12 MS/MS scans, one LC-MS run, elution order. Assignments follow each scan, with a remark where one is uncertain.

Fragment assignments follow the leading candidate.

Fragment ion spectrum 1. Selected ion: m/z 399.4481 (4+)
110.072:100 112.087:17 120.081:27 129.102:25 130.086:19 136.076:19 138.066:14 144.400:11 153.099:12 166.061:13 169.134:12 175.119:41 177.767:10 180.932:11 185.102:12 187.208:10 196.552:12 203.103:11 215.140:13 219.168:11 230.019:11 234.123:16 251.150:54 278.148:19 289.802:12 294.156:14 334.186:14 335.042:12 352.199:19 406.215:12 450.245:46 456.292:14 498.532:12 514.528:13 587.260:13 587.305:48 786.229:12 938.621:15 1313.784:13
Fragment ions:
y1 +R: 175.119
y3 +QF: 450.245
y4 +H: 587.305
y4^2: 294.156
b2 +LH: 251.150
b3 +T: 352.199
y6-NH3^2: 406.215
b3-H2O: 334.186
imm(H): 110.072
imm(R-NH3): 112.087
imm(F): 120.081
Likeliest peptide: LHTEGDNQLHQFR (strong, 90%)
Share of listed intensity explained: 51%
Backbone bonds with an ion: 5 of 12
Source protein: malate synthase (ugl, A0A671VCU3)
Protein positions: 415-427

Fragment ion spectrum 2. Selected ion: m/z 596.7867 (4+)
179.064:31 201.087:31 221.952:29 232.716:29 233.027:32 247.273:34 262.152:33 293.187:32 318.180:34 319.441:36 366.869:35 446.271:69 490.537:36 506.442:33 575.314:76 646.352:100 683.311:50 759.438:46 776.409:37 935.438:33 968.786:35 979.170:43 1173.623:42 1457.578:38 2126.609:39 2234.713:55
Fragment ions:
y2 +SR: 262.152
y4 +AL: 446.271
y5 +E: 575.314
y6 +A: 646.352
y7 +L: 759.438
b13^2: 683.311
Likeliest peptide: ATPGSERHEQTGNMELAEALSR (strong, 90%)
Share of listed intensity explained: 34%
Backbone bonds with an ion: 6 of 21
Source protein: Dolichyl-diphosphooligosaccharide--protein glycosyltransferase 48 kDa subunit (DDOST, A0A671URB6)
Protein positions: 286-307

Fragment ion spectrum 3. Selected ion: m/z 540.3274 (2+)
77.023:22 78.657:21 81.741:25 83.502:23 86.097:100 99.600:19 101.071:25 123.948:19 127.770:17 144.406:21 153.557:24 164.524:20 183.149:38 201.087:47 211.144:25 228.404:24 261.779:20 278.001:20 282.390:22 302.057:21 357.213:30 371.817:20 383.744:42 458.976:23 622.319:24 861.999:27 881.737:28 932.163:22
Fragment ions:
y3 +PIQ: 357.213
y7^2: 383.744
b2 +EA: 201.087
imm(L/I): 86.097
imm(Q): 101.071
Likeliest peptide: EAIPIAKPIQ (strong, 90%)
Share of listed intensity explained: 32%
Backbone bonds with an ion: 3 of 9
Source protein: Dehydrogenase/reductase 9 (DHRS9, A0A671UUN0)
Protein positions: 310-319

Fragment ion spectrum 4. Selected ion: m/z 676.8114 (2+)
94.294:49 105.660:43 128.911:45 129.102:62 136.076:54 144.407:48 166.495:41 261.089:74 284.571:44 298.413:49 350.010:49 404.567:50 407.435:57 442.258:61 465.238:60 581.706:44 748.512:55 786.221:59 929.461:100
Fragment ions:
y9: 929.461
y9^2: 465.238
b2 +ME: 261.089
imm(Y): 136.076
Likeliest peptide: MEYPGVDADTVR (weak, 60%)

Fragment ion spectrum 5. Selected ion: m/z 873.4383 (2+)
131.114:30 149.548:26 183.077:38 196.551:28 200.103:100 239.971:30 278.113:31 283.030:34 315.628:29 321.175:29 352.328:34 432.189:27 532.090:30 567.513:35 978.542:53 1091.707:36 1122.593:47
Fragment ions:
y10: 978.542
y12 +GS: 1122.593
b2 +AQ: 200.103
b2-NH3: 183.077
Likeliest peptide: AQYNFGSSSVSSGTLIK (weak, 60%)

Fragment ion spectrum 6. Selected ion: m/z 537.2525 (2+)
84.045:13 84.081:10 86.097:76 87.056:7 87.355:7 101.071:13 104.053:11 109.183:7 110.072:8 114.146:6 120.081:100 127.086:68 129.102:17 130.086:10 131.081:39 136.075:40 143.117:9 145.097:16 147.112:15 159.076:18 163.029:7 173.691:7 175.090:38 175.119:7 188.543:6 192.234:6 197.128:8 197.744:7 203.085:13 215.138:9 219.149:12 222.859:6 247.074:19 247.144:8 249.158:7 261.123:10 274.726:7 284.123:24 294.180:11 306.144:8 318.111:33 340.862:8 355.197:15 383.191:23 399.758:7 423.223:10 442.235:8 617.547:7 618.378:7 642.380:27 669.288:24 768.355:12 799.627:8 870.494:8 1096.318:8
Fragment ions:
y1 +K: 147.112
y2 +F: 294.180
y3 +E: 423.223
y5 +MD: 669.288
y6 +V: 768.355
b2 +SA: 159.076
b3 +F: 306.144
y1-H2O: 129.102
y1-NH3: 130.086
a2: 131.081
imm(E-H2O): 84.045
imm(K-NH3): 84.081
imm(M): 104.053
imm(F): 120.081
Likeliest peptide: SAFVMDEFK (very strong, 99%)
Share of listed intensity explained: 32%
Backbone bonds with an ion: 6 of 8
Source protein: Eukaryotic translation elongation factor 1 gamma (EEF1G, A0A671VRW6)
Protein positions: 298-306

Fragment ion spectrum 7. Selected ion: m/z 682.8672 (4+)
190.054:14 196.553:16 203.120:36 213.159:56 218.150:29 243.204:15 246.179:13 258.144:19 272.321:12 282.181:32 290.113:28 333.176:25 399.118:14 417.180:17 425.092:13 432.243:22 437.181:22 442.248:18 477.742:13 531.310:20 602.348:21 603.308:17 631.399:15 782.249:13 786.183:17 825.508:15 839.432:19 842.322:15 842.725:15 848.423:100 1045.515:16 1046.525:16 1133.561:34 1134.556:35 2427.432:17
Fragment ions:
y2 +AK: 218.150
y3 +D: 333.176
y4 +V: 432.243
y5 +V: 531.310
y6 +A: 602.348
y10: 1045.515
y24^3: 839.432
b2 +VL: 213.159
y10 isotope: 1046.525
Likeliest peptide: VLVSLLTAGRDESDKVDEAQAVVDAK (strong, 90%)
Share of listed intensity explained: 28%
Backbone bonds with an ion: 7 of 25
Source protein: Annexin (ANXA4, A0A671WJ10)
Protein positions: 155-180

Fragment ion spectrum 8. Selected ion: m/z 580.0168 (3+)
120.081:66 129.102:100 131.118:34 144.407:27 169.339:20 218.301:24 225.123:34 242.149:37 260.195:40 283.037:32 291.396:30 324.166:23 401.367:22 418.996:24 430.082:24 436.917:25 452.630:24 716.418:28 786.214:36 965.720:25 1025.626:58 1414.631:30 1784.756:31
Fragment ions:
y2 +IK: 260.195
y6: 716.418
y9 +PVI: 1025.626
b2 +IQ: 242.149
y1-H2O: 129.102
b2-NH3: 225.123
Likeliest peptide: IQTELKPVIEVVEIK (strong, 90%)
Share of listed intensity explained: 37%
Backbone bonds with an ion: 4 of 14
Source protein: Starch-binding domain-containing protein 1 (stbd1, A0A671W389)
Protein positions: 979-993

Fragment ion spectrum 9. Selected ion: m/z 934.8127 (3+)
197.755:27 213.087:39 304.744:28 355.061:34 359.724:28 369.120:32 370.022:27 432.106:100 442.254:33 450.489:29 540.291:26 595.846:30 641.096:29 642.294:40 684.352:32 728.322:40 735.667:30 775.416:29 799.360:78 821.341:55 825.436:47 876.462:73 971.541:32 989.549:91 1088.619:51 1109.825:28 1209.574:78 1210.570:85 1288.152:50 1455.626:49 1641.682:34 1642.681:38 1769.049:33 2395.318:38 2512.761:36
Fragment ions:
y7: 775.416
y8 +T: 876.462
y9 +L: 989.549
y10 +V: 1088.619
y23^2: 1288.152
b7: 825.436
y9-H2O: 971.541
Likeliest peptide: LNPMNRVPVMEDNGFVLTESDAILK (strong, 90%)
Share of listed intensity explained: 24%
Backbone bonds with an ion: 6 of 24
Source protein: glutathione transferase (gstt2, A0A671U3S8)
Protein positions: 95-119

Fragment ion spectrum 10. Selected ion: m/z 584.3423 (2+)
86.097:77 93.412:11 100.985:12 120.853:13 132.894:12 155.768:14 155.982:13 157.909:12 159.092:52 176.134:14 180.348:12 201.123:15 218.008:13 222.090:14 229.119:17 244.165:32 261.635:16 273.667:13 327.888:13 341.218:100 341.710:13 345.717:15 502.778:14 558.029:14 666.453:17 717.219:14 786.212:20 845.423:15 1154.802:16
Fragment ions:
y2 +PK: 244.165
y3 +P: 341.218
y6 +VLL: 666.453
b2 +LD: 229.119
a2: 201.123
imm(L/I): 86.097
imm(W): 159.092
Likeliest peptide: LDWSVLLPPK (strong, 90%)
Share of listed intensity explained: 51%
Backbone bonds with an ion: 4 of 9
Source protein: Neutral cholesterol ester hydrolase 1 (nceh1a, A0A671WPV2)
Protein positions: 293-302

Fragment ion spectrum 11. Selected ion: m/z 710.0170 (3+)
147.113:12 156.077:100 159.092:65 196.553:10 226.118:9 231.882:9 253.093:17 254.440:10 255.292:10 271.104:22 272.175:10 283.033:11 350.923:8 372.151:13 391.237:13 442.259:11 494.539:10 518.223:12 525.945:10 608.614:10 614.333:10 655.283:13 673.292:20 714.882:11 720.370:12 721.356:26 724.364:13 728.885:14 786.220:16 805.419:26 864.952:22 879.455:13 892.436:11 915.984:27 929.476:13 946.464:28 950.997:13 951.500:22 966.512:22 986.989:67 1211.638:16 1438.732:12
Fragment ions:
y1 +H: 156.077
y2 +D: 271.104
y3 +T: 372.151
y6 +PGF: 673.292
b10^2: 614.333
b14^2: 805.419
b16^2 +FT: 929.476
b17^2 +D: 986.989
y2-H2O: 253.093
y6-H2O: 655.283
b8-NH3: 966.512
b12-NH3: 1438.732
int PGFTD: 518.223
Likeliest peptide: [Gln->pyro-Glu]-QRVELFARPFPMPGFTDH (strong, 90%)
Share of listed intensity explained: 43%
Backbone bonds with an ion: 6 of 17
Source protein: Serine hydroxymethyltransferase (SHMT2, A0A671VP96)
Protein positions: 533-550

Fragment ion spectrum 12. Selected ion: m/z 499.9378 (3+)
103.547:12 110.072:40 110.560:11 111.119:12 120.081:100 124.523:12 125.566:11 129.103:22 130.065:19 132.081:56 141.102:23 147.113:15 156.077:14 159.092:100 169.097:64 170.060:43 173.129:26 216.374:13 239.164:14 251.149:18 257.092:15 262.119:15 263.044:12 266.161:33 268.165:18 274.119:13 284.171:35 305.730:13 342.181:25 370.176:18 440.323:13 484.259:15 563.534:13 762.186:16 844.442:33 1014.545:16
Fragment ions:
y1 +K: 147.113
y2 +H: 284.171
y6: 844.442
y8 +AV: 1014.545
b2 +WS: 274.119
b4 +IP: 484.259
y1-H2O: 129.103
y2-H2O: 266.161
int PAV: 268.165
imm(H): 110.072
imm(F): 120.081
imm(W): 159.092
Likeliest peptide: WSIPAVFNWLHK (strong, 90%)
Share of listed intensity explained: 47%
Backbone bonds with an ion: 5 of 11
Source protein: Trifunctional purine biosynthetic protein adenosine-3 (GART, A0A671XRT1)
Protein positions: 706-717

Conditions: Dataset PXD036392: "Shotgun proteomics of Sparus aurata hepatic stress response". The specimen is from Sparus aurata. Liver proteins extracted in urea/thiourea/CHAPS, cleaned up, SP3 digestion with Trypsin/LysC; 500 ng peptides on nanoLC (50 cm C18 EASY-Spray) coupled to Q Exactive, positive-mode DDA top-10 HCD, label-free. Conditions of this sample: material: liver; trial: overcrowding; time: 54 days. Digestion: trypsin. Mass spectrometer: Q Exactive.